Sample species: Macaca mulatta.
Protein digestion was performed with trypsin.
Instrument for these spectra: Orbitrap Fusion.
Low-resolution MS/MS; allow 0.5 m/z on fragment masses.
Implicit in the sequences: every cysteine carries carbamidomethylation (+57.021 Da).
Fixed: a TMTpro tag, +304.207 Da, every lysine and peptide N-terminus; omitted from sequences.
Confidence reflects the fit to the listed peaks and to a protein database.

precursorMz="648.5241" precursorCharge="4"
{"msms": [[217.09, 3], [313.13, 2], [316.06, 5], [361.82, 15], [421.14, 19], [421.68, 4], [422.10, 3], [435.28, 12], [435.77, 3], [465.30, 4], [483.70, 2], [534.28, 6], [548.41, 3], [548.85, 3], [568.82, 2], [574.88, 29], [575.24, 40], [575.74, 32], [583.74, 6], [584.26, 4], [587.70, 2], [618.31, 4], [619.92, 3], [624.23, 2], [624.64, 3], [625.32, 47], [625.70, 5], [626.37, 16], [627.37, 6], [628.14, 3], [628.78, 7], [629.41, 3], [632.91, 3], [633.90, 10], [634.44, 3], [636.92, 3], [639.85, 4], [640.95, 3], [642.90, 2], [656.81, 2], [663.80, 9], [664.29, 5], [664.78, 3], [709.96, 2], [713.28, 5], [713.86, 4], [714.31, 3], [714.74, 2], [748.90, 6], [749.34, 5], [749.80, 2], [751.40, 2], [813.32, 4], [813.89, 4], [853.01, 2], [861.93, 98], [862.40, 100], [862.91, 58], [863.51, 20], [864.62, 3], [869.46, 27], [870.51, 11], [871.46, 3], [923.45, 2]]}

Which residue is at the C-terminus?
That is arginine (R).

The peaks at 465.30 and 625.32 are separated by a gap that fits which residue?
The match is cysteine (C) with carbamidomethylation: gap 160.02, residue mass 160.03.

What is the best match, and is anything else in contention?
CCPFPEAVACGDGHHCCPR, 99%

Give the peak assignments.
mz,ion
361.82,b3²⁺
435.28,b4²⁺
465.30,b1
575.24,y15³⁺ or y4-NH3
625.32,b2
663.80,y11²⁺
713.28,y12²⁺
813.32,y14²⁺
861.93,y15²⁺
869.46,b4
870.51,b4 isotope
923.45,y7

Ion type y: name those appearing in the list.
y7, y11, y12, y14 and y15.

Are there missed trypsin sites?
Missed cleavages: none.

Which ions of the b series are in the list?
b1, b2, b3 and b4.

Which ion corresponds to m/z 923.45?
Ion y7 is the peak at m/z 923.45: the last 7 residues (GHHCCPR), charge 1+.